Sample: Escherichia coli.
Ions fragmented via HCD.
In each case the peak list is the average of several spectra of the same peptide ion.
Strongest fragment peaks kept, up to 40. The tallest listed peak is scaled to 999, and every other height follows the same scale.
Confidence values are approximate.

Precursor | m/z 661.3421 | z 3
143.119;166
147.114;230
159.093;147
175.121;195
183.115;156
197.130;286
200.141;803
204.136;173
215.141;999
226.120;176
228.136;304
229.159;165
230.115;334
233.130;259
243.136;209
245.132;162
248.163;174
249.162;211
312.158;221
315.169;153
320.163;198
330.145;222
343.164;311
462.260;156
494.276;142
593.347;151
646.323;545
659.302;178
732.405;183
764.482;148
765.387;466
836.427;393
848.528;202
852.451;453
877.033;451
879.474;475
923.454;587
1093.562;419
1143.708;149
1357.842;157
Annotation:
| m/z | ion |
|---|---|
| 147.114 | y1+ +K |
| 248.163 | y2+ +T |
| 462.260 | y4+ +DV |
| 765.387 | y6+ +TW[+15.9949] |
| 836.427 | y7+ +A |
| 923.454 | y8+ +S |
| 1093.562 | y10+ +GL |
| 243.136 | b2+ +EI |
| 646.323 | y5-H2O+ |
| 312.158 | b3-H2O+ |
| 659.302 | b6-H2O+ |
| 215.141 | a2+ |
| 159.093 | Imm-W |
Peptide: EISPYSIVGLSATW[+15.9949]DVTK
Estimated confidence: 0.90
Chemical formula: C90H140N20O30
Calculated mass: 1981.0044 Da
Matched intensity: 41%
From protein: Ferrienterobactin receptor (fepA, P05825)
Location: 672-689